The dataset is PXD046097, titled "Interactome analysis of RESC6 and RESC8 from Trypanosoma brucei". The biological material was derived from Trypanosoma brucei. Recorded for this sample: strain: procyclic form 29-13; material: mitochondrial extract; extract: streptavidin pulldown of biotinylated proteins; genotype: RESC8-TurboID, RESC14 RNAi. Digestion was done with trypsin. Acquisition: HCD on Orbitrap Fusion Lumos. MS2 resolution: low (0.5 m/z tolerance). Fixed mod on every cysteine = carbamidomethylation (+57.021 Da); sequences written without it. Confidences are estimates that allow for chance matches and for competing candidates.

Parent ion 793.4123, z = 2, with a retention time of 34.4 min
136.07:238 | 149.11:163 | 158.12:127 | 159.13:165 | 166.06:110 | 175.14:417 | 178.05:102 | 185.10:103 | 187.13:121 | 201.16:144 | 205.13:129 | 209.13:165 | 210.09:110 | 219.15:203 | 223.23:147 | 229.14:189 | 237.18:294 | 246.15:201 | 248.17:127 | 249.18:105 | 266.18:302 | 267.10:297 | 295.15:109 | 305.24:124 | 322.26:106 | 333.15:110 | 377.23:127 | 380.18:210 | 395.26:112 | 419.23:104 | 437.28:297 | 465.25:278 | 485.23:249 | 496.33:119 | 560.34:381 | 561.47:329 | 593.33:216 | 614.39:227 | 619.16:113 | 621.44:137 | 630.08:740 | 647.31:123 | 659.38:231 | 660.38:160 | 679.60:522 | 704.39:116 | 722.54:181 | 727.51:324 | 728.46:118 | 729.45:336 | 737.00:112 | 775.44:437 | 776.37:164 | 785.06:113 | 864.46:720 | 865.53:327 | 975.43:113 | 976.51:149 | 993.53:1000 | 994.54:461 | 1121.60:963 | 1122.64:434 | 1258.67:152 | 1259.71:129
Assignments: 136.07: Imm-Y; 158.12: y1-NH3; 175.14: y1; 201.16: a2; 229.14: b2; 322.26: y2; 437.28: a4; 465.25: b4; 485.23: y3; 593.33: b5; 614.39: y4; 630.08: y9(2+); 679.60: y10(2+); 704.39: b6-H2O; 722.54: b6; 727.51: y5; 728.46: y5 isotope; 737.00: y11(2+); 864.46: y6; 865.53: y6 isotope; 976.51: y7-NH3; 993.53: y7; 994.54: y7 isotope; 1121.60: y8; 1122.64: y8 isotope; 1258.67: y9; 1259.71: y9 isotope
Putative IDs:
* LDVHKEHLEYFR, probability 99%
Error: +3.3 ppm | Cleavages seen: 11 of 11 | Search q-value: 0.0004 | Species: Trypanosoma brucei | Neutral mass: 1584.810 Da | Order not shown by the fragments: none